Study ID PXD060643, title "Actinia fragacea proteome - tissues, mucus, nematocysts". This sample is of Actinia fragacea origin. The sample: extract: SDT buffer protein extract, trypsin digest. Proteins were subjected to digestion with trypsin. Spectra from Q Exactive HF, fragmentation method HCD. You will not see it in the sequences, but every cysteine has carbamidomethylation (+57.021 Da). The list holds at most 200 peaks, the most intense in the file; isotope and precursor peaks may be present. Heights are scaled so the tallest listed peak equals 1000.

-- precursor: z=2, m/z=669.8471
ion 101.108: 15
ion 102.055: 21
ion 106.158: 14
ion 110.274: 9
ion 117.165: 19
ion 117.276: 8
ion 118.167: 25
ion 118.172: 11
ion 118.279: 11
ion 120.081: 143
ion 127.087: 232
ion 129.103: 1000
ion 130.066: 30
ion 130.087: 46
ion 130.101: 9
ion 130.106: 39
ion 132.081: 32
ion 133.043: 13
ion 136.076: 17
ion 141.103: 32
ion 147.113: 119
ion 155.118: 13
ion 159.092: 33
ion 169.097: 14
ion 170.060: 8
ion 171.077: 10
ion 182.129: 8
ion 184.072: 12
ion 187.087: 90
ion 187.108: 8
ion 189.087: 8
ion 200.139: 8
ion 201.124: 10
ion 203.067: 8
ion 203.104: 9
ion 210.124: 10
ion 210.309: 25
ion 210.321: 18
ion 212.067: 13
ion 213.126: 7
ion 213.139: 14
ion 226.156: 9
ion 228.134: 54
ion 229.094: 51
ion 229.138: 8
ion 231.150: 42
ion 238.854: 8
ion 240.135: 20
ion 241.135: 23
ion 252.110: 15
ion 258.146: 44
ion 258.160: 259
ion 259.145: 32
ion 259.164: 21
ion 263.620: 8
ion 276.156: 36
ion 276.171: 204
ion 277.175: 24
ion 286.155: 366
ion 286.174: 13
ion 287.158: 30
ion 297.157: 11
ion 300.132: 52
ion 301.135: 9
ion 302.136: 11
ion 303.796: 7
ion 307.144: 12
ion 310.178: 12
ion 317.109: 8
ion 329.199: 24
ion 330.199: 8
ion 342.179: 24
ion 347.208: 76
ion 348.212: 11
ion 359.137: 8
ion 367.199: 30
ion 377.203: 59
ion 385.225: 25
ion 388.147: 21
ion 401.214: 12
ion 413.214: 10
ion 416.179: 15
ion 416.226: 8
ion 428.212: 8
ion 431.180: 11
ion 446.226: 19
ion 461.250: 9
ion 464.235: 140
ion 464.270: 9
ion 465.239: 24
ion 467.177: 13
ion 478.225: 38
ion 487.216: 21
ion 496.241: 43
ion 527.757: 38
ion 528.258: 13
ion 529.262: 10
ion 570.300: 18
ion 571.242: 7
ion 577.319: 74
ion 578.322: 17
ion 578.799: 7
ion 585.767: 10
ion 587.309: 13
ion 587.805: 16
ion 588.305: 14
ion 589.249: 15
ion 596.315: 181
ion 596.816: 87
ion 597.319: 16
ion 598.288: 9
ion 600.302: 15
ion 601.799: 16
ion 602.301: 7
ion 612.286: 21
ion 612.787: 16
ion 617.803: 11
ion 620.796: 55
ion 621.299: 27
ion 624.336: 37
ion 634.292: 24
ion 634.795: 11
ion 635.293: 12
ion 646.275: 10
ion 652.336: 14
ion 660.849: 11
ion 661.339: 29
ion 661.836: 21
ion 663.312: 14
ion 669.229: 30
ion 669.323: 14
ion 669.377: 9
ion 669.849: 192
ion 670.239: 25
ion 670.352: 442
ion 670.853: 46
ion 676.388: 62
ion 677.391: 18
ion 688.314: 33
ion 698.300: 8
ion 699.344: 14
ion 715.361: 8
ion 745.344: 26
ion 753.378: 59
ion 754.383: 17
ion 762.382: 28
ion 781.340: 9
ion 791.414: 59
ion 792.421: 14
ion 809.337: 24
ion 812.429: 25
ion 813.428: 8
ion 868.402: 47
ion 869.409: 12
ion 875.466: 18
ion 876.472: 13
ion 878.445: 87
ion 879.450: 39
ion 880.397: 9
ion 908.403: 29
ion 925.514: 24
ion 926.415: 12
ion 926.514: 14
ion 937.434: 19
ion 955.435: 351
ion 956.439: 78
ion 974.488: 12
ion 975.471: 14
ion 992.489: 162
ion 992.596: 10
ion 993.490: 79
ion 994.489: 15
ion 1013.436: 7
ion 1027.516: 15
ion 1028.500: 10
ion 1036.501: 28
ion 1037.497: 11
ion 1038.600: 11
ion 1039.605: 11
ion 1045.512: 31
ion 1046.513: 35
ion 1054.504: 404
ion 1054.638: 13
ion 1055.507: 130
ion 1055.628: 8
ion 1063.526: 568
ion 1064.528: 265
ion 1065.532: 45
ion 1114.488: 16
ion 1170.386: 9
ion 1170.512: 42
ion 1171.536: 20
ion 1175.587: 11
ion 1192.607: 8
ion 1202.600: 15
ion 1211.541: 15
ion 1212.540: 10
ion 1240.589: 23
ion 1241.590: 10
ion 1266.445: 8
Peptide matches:
* FKANSDVLSTEK (confidence 0.99)
Modifications: none
Molecular formula: C58H95N15O21
Precursor mass error: -2.3 ppm
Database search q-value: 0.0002
Source protein: Rootletin-like isoform X1 (LOC116290534, A0A6P8HCS5)
Residues: 640-651
Measured neutral mass: 1337.680 Da
Order taken from the database: none
Ions assigned:
147.113,y1 +K
276.156,y2 +E
377.203,y3 +T
464.235,y4 +S
577.319,y5 +L
676.388,y6 +V
791.414,y7 +D
878.445,y8 +S
992.489,y9 +N
596.315,y11++ +KA
276.171,b2 +FK
347.208,b3 +A
461.250,b4 +N
663.312,b6 +SD
762.382,b7 +V
875.466,b8 +L
129.103,y1-H2O
130.087,y1-NH3
258.146,y2-H2O
446.226,y4-H2O
974.488,y9-H2O
975.471,y9-NH3
587.309,y11-H2O++
587.805,y11-NH3++
258.160,b2-H2O
259.145,b2-NH3
329.199,b3-H2O
1046.513,b10-NH3
660.849,parent-H2O++
661.339,parent-NH3++
669.849,parent++
302.136,int(SDV)
317.109,int(NSD)
388.147,int(ANSD)
401.214,int(KANS)
416.179,int(NSDV)
101.108,Imm-K
102.055,Imm-E
120.081,Imm-F
259.164,b2-H2O isotope
277.175,b2 isotope
330.199,b3-H2O isotope
348.212,b3 isotope
465.239,y4 isotope
578.322,y5 isotope
588.305,y11-NH3++ isotope
596.816,y11++ isotope
597.319,y11++ 2nd isotope
661.836,parent-NH3++ isotope
677.391,y6 isotope
792.421,y7 isotope
876.472,b8 isotope
879.450,y8 isotope
993.490,y9 isotope
994.489,y9 2nd isotope